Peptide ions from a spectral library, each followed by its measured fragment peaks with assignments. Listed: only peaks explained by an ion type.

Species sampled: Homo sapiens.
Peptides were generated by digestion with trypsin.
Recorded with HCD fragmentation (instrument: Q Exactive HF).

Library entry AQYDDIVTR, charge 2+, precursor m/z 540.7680
136.08   7 immonium Y,
172.11   4 a2,
175.12   10 y1,
183.08   34 b2-NH3,
200.10   39 b2,
259.14   3 y2-NH3,
276.17   4 y2,
363.17   3 b3,
375.24   11 y3,
394.12   5 YDD internal,
488.32   19 y4,
496.25   7 y8-H2O^2,
603.34   21 y5,
718.37   35 y6,
881.44   100 y7,
992.47   13 y8-NH3
ID confidence: 0.99